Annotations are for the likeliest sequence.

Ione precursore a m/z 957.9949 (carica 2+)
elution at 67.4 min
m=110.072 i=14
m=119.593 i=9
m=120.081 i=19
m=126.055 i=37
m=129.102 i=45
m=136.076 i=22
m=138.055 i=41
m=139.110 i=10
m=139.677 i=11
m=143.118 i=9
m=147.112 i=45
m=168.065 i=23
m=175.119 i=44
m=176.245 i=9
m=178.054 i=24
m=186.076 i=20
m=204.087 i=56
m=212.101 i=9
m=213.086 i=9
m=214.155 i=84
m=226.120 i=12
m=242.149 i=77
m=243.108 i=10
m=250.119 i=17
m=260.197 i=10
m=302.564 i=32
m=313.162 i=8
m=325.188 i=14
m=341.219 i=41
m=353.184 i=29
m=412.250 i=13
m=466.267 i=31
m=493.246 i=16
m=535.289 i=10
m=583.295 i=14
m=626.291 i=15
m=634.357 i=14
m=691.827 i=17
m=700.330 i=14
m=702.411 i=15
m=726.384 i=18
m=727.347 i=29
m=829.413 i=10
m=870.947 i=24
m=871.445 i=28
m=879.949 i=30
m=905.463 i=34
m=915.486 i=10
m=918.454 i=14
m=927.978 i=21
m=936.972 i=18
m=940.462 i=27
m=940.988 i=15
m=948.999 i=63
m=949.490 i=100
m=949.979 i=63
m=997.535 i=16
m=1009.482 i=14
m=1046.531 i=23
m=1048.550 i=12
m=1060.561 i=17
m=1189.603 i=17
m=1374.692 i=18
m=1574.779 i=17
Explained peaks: 129.102 = y1-H2O, 147.112 = y1, 214.155 = a2, 242.149 = b2, 260.197 = y2, 341.219 = b3, 412.250 = b4, 466.267 = y9(2+), 702.411 = y7, 726.384 = b7, 948.999 = parent-H2O(2+), 949.490 = parent-NH3(2+), 1060.561 = y10, 1189.603 = y11, 1374.692 = y13, 1574.779 = y15
Proposed peptides:
#1 [Carbamidomethyl]-ALVAENAEETQAAQTAIK: 70%

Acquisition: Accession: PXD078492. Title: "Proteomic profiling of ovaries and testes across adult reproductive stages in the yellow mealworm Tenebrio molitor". In terms of species, the sample is from Tenebrio molitor. Conditions of this sample: material: ovary; time: 1 days post-eclosion. The sample was digested using trypsin. Which instrument and fragmentation? Q Exactive HF and HCD.